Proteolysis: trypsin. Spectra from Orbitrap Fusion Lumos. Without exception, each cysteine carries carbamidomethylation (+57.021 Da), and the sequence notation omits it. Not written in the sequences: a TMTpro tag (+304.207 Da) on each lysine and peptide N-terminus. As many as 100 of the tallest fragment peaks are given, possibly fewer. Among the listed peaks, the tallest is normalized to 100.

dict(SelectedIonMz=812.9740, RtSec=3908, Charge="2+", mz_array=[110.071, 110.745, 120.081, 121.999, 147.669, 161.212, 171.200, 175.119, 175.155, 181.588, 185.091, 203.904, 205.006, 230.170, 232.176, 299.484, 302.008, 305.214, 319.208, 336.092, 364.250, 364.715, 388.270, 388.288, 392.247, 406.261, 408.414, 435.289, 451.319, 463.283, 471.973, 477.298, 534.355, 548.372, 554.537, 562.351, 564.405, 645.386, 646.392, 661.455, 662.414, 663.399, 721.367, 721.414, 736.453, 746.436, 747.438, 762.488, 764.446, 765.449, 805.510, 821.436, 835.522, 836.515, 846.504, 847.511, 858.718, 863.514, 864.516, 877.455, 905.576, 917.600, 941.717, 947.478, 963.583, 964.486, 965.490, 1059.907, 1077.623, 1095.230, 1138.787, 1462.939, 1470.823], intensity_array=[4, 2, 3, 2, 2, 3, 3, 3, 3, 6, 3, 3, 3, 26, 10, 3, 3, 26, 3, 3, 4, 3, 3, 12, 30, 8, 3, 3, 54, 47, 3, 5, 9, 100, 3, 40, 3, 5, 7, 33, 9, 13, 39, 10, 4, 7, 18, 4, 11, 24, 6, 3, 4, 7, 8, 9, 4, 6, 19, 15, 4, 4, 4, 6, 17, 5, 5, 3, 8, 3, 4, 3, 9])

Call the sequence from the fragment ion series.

The 2+ precursor ion, m/z 812.9740, has neutral mass 1623.933 Da.

The y-ion series, read from the C-terminus, with a start of 19.018 (water plus a proton):
y1 451.319: +432.301 = K(+304.21)
y2 564.405: +113.086 = L/I
y3 661.455: +97.050 = P
y5 805.510: +144.055 = a gap consistent with G + S
Interval from the last y ion to the full peptide (MH+): 819.43 = a gap (residues unknown)

Reading the b ions from the N-terminus, with a proton (1.007) as the start:
b1 406.261: +405.254 = T with the terminal +304.21
b2 477.298: +71.037 = A
b4 721.367: +244.069 = a gap consistent with D + E, or M(+15.99) + P
b ion 877.455: +156.088 = a gap consistent with R, or G + V
b ion 964.486: +87.031 = S
Remainder from the last b ion to MH+ minus water: 642.44 = a gap (residues unknown)

Given the precursor mass, the b ion at 721.367 and the y ion at 805.510 break bonds that are 99.07 apart: V
Given the precursor mass, the b ion at 877.455 and the y ion at 805.510 break bonds that are 57.02 apart: G

The steps fix TA[244.069]VGSPLK, where a mass stands for residues that they leave open. Mass does not tell L from I, so L stands for either.

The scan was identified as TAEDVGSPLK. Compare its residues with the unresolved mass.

244.069 = ED (calculated 244.070)
The whole peptide comes to 1623.933 Da, against 1623.933 measured.

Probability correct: 99%
Assignments:
- 451.32: y1
- 564.41: y2
- 661.46: y3
- 805.51: y5
- 406.26: b1
- 477.30: b2
- 721.37: b4
- 877.46: b6
- 964.49: b7
- 305.21: whole tag
- 965.49: b7+i
Further peaks fit a co-eluting peptide: SAVTTVVNPK (2+, m/z 812.50): b2 463.28, y2 548.37, b3 562.35, y3 662.41, b4 663.40, b5 764.45, b6 863.51